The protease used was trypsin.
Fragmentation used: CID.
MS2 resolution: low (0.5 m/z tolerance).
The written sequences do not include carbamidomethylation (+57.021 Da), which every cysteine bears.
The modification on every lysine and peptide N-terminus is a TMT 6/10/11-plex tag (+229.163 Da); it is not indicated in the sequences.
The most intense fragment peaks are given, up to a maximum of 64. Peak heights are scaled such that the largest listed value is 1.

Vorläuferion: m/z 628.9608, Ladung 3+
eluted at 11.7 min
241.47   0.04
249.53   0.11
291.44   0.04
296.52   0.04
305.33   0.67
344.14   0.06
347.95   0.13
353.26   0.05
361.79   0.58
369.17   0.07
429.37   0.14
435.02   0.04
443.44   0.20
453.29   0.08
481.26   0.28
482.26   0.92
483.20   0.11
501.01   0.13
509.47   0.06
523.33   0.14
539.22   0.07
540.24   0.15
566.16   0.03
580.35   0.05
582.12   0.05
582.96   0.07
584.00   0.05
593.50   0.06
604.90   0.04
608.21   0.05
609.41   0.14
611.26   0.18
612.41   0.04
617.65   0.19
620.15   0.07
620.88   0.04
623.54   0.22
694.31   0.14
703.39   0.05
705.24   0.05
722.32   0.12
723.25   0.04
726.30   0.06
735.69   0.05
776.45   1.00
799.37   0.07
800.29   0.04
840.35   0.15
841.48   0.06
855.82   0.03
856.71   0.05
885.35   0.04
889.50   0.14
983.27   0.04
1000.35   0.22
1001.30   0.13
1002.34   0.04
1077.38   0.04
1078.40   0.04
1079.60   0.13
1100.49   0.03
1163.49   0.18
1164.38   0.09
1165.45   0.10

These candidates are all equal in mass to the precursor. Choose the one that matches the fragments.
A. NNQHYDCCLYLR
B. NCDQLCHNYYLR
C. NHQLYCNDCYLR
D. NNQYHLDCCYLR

Answer: C (NHQLYCNDCYLR). Count the b and y ions that match: 9 for A, 3 for B, 20 for C and 5 for D.

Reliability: confident
Peak annotations: b3(2+) (305.33), b1 (344.14), b4(2+) (361.79), b5(2+) (443.44), a2 (453.29), b2 (481.26), y7(2+) (501.01), b6(2+) (523.33), b7(2+) (580.35), y8(2+) (582.12), b3 (609.41), y4 (611.26), y4 13C (612.41), b4 (722.32), b4 13C (723.25), y5 (726.30), b10(2+) (799.37), y6 (840.35), y6 13C (841.48), b11(2+) (855.82), b5 (885.35), y7 (1000.35), y7 13C (1001.30), y8 (1163.49), y8 13C (1164.38)